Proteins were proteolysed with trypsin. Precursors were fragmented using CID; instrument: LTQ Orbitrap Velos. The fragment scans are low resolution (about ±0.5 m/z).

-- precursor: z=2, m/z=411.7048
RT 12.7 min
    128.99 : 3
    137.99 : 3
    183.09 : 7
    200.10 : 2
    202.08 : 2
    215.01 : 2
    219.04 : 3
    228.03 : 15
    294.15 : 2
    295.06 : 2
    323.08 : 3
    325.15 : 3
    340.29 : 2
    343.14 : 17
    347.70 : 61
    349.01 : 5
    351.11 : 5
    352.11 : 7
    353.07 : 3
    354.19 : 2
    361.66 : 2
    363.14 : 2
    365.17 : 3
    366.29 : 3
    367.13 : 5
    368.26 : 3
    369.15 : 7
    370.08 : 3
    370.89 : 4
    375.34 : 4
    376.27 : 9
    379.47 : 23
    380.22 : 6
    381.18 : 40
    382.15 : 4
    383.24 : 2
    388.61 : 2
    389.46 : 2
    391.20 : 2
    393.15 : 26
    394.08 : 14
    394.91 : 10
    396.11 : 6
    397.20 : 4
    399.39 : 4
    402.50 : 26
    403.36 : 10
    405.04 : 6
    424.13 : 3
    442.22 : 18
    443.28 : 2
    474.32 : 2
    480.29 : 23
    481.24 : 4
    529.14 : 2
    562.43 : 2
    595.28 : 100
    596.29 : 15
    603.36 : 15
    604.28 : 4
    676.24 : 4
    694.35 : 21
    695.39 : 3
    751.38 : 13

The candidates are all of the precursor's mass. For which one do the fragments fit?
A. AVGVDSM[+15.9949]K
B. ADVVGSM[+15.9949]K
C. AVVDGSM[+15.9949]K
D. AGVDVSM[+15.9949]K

(D)
Matching the b and y ions to the spectrum gives 9 for A, 7 for B, 7 for C and 14 for D.

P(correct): 99%
Fragment ions: 294.15 -> y2, 381.18 -> y3, 480.29 -> y4, 595.28 -> y5, 694.35 -> y6, 347.70 -> y6++, 751.38 -> y7, 376.27 -> y7++, 128.99 -> b2, 228.03 -> b3, 343.14 -> b4, 442.22 -> b5, 363.14 -> y3-H2O, 325.15 -> b4-H2O, 424.13 -> b5-H2O, 200.10 -> a3, 382.15 -> y3 isotope, 443.28 -> b5 isotope, 481.24 -> y4 isotope, 596.29 -> y5 isotope, 695.39 -> y6 isotope